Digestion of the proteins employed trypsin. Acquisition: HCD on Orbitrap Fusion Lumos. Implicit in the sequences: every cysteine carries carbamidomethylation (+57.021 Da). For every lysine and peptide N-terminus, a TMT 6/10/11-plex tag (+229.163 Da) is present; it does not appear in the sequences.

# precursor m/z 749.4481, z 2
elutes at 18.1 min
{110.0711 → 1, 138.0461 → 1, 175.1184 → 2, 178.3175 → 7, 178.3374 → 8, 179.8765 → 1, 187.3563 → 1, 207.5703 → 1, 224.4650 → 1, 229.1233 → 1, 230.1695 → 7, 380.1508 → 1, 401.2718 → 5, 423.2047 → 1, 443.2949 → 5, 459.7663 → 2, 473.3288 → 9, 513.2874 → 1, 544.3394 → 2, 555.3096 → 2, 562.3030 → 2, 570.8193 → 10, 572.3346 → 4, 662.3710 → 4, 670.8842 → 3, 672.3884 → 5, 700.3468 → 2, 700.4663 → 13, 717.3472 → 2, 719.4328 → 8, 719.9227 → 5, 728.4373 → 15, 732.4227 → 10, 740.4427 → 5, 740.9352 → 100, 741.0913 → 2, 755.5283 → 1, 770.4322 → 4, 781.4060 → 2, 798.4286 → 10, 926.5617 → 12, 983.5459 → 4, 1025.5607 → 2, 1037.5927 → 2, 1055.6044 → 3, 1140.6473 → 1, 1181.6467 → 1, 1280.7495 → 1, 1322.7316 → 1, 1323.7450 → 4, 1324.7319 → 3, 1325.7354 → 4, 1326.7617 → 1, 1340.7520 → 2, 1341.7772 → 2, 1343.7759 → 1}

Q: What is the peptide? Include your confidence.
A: {"GREPEARPK": 0.98}

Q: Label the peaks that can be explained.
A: cleaved tag (230.1695), b(2) (443.2949), y(2) (473.3288), b(7)++ (513.2874), a(3) (544.3394), b(3)-NH3 (555.3096), b(3) (572.3346), y(4) (700.4663), precursor-H2O++ (740.4427), precursor-NH3++ (740.9352), a(5) (770.4322), b(5)-NH3 (781.4060), b(5) (798.4286), y(6) (926.5617), b(7) (1025.5607), y(7)-H2O (1037.5927), y(7) (1055.6044)